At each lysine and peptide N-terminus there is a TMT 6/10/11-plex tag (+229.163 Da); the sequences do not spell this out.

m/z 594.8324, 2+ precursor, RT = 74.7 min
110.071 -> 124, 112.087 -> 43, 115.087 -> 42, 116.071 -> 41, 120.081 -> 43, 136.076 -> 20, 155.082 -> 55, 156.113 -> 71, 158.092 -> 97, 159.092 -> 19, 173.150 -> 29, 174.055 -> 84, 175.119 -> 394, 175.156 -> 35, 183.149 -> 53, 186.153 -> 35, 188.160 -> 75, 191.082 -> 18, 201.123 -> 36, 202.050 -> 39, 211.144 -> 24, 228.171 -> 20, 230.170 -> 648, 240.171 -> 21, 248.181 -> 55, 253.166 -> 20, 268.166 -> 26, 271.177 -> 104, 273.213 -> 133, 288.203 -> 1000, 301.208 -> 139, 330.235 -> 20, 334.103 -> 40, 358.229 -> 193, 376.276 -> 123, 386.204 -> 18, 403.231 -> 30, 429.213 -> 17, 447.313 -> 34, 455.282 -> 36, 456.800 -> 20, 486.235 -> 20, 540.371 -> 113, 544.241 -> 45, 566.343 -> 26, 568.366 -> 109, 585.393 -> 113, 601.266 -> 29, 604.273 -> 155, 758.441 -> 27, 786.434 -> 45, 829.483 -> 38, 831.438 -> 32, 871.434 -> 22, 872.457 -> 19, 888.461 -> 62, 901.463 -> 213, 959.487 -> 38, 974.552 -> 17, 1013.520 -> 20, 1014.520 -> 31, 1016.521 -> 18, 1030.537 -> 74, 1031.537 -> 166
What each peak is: 175.119 = y1, 288.203 = y2, 403.231 = y3, 831.438 = y6, 888.461 = y7, 301.208 = b1, 358.229 = b2, 455.282 = b3, 568.366 = b4, 786.434 = b5, 901.463 = b6, 158.092 = y1-NH3, 271.177 = y2-NH3, 386.204 = y3-NH3, 604.273 = y4-NH3, 871.434 = y7-NH3, 273.213 = a1, 330.235 = a2, 540.371 = a4, 758.441 = a5, 155.082 = internal-GP, 183.149 = internal-PI-CO, 211.144 = internal-PI, 268.166 = internal-GPI, 334.103 = internal-W[Dioxidation]D, 429.213 = internal-PIW[Dioxidation], 486.235 = internal-GPIW[Dioxidation], 544.241 = internal-PIW[Dioxidation]D, 112.087 = immonium R-NH3, 159.092 = immonium W, 230.170 = tag ion
Proposed peptide: AGPIW[Dioxidation]DLR (prob. 90%)
Modifications: dioxidation on W5; Monoisotopic mass: 1187.6502 Da; Mass error: +0.1 ppm; Bonds covered: 7 of 7; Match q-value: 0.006; Measured neutral mass: 1187.650 Da; Residues whose order the peaks leave open: none

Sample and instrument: Source organism: Homo sapiens. Conditions of this sample: strain: HUDEP2; material: cells; mixed conditions: wild type and HBB knockout. The digest was prepared with trypsin. Run on LTQ Orbitrap, fragmented with HCD.